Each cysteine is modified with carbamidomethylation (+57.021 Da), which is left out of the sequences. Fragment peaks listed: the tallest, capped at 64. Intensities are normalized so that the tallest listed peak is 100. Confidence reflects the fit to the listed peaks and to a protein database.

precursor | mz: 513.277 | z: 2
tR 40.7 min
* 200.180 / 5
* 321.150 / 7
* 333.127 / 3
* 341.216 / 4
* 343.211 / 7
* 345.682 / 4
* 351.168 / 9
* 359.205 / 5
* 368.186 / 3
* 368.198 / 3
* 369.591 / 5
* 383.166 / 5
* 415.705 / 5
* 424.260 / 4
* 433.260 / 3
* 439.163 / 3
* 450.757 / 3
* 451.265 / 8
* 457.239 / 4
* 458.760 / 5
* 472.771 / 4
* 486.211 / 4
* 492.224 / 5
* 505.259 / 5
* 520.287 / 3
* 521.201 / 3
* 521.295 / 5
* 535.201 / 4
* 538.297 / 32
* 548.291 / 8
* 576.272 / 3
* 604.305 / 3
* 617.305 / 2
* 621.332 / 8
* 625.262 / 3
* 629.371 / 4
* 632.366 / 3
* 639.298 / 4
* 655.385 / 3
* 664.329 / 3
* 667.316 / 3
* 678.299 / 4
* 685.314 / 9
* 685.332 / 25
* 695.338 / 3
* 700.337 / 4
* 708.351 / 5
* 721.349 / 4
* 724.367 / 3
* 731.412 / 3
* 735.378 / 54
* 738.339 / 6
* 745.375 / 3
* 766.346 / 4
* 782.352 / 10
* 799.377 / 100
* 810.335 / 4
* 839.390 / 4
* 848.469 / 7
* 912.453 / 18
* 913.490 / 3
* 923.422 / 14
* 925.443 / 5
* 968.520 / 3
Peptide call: LLNM(ox)SYLR
Confidence in the match: confident
PTMs: oxidation on M4 | Chemical formula: C45H76N12O13S | Theoretical neutral mass: 1024.5376 Da | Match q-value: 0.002 | From protein: SusC-like TonB-dependent receptor (Fjoh_4814, A5FAF5) | Protein's organism: Flavobacterium johnsoniae | Peptide ends: one end was not made by the enzyme
Identified fragments:
b(3): 341.22
y(3): 451.27
y(4)-H2O: 520.29
y(4): 538.30
y(5)-CH4SO: 621.33
y(5)-H2O: 667.32
y(5): 685.33
y(6)-CH4SO: 735.38
b(6): 738.34
y(6)-NH3: 782.35
y(6): 799.38
y(7): 912.45

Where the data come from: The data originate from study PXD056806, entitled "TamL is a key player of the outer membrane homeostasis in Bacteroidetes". Sample: Flavobacterium johnsoniae. Recorded for this sample: medium: CYE medium. Protease: trypsin. Measured on timsTOF Pro.